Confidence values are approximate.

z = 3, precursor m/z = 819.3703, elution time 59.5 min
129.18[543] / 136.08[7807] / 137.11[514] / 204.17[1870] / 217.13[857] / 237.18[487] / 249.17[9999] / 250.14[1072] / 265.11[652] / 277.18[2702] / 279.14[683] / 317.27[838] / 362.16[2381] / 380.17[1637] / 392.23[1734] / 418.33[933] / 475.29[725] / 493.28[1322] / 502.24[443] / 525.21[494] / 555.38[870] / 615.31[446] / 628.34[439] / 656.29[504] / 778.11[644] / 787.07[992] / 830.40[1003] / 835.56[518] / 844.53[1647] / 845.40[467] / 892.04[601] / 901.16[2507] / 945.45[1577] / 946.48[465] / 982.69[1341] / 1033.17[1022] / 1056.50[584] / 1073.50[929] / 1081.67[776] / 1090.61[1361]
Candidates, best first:
* IYDTYIDEEQLQDC[Carbamidomethyl]DHTIGK	99%
PTMs: carbamidomethylation on C14; Chemical formula: C105H158N26O40S; Calculated monoisotopic mass: 2455.0849 Da; Intensity explained: 83%; Order not shown by the fragments: I1-Y2, E8-L11, C14-D15, G19-K20
What each peak is:
129.18[543] y1-H2O / 136.08[7807] Imm-Y / 137.11[514] ? / 204.17[1870] y2 / 217.13[857] ? / 237.18[487] ? / 249.17[9999] a2 / 250.14[1072] ? / 265.11[652] ? / 277.18[2702] b2 / 279.14[683] ? / 317.27[838] y3 / 362.16[2381] ? / 380.17[1637] ? / 392.23[1734] b3 / 418.33[933] y4 / 475.29[725] b4-H2O / 493.28[1322] b4 / 502.24[443] ? / 525.21[494] y13+++ / 555.38[870] y5 / 615.31[446] ? / 628.34[439] a5 / 656.29[504] b5 / 778.11[644] y13-H2O++ / 787.07[992] y13++ / 830.40[1003] y7 / 835.56[518] y14-H2O++ / 844.53[1647] y14++ / 845.40[467] ? / 892.04[601] y15-H2O++ / 901.16[2507] y15++ / 945.45[1577] y8 / 946.48[465] y8 isotope / 982.69[1341] y16++ / 1033.17[1022] y17++ / 1056.50[584] y9-NH3 / 1073.50[929] y9 / 1081.67[776] y18-H2O++ / 1090.61[1361] y18++

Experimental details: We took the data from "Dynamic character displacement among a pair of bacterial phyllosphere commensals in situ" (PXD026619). Species in the dataset: Rhizobium sp. Leaf68 and Sphingomonas sp. Leaf257. Enzymatic digestion was performed using trypsin. The measurements used Orbitrap Fusion as the mass spectrometer and HCD for fragmentation. Expect fragment mass errors of up to 0.5 m/z.